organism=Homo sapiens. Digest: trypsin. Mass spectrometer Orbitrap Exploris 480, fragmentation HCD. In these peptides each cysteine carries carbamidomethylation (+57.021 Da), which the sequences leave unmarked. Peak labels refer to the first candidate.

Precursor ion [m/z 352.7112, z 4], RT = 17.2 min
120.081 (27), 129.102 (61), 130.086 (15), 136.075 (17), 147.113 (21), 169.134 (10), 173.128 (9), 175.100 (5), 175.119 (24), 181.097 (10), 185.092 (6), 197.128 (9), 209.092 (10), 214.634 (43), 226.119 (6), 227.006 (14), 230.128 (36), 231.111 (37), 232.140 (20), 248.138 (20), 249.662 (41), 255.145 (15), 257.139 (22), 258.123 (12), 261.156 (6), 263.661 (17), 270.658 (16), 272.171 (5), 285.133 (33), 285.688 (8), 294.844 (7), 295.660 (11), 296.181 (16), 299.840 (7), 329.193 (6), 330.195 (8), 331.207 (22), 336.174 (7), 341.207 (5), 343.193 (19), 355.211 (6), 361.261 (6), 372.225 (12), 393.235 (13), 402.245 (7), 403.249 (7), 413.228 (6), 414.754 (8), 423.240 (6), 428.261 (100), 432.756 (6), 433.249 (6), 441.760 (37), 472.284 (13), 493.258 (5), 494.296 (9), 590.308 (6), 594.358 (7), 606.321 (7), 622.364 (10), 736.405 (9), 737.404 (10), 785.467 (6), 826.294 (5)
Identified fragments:
129.102  y1-H2O
441.760  y8++
285.133  b2
120.081  imm. F
257.139  a2
147.113  y1
263.661  b4++
130.086  y1-NH3
255.145  b4-NH3++
393.235  y7++
622.364  b11-H2O++
294.844  y8+++
785.467  y7
261.156  y2
433.249  y8-NH3++
432.756  y8-H2O++
413.228  b3
355.211  int. PTR
First choice: HFKLPTRPGLNK
P(correct): 0.99
Modified residues: none; Precursor error: +0.7 ppm; Matched intensity: 32%; Bond coverage: 6 of 11; From protein: Histone deacetylase complex subunit SAP30 (SAP30, O75446); Protein positions: 164-175; Species: Homo sapiens; Neutral mass: 1406.816 Da